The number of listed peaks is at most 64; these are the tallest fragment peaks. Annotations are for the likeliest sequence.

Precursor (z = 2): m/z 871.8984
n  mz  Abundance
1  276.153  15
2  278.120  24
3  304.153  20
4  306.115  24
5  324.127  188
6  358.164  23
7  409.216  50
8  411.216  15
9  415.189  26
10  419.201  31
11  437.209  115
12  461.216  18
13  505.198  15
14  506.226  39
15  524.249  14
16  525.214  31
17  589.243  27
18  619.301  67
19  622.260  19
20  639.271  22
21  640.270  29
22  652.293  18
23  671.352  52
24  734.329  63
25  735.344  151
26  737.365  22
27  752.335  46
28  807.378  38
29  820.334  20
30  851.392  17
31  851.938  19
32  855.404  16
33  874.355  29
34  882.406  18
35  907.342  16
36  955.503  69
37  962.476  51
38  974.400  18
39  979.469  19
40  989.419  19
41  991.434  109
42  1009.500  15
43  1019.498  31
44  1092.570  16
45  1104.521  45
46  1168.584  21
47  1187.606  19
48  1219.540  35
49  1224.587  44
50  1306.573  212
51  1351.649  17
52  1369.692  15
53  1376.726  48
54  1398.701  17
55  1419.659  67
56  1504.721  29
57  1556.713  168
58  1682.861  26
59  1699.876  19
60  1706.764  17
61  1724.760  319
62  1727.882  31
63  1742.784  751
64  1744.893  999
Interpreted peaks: 506.226 = y4; 619.301 = y5 +L; 734.329 = y6 +D; 991.434 = y8 +QE; 1104.521 = y9 +L; 1219.540 = y10 +D; 1306.573 = y11 +S; 1419.659 = y12 +I; 1556.713 = y13 +H; 807.378 = y14++ +G; 324.127 = b3 +EGH; 437.209 = b4 +I; 524.249 = b5 +S; 639.271 = b6 +D; 974.400 = y8-NH3; 306.115 = b3-H2O; 419.201 = b4-H2O; 409.216 = a4; 1742.784 = precursor
Putative peptide: EGHISDLQEDLDSER
Estimated confidence: near certain
Modified residues: none | Elemental formula: C70H111N21O31 | Precursor mass error: +3.9 ppm | Share of listed intensity explained: 45% | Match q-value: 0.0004 | Organism: Mus musculus | Neutral mass: 1741.782 Da | Specificity: one end was not made by the enzyme | Order not fixed by the main ion series: Q8-E9, D12-R15

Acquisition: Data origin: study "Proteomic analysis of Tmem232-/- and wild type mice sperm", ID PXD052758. The sample was prepared from Mus musculus. The sample: material: sperm from caudal epididymis; time: 8 weeks old; multiplexed genotypes: Tmem232 knockout and wild type. Protease: trypsin. Instrument: timsTOF Pro. Peaks come from MaxQuant's processed lists, in which most multiply charged fragments are given as 1+.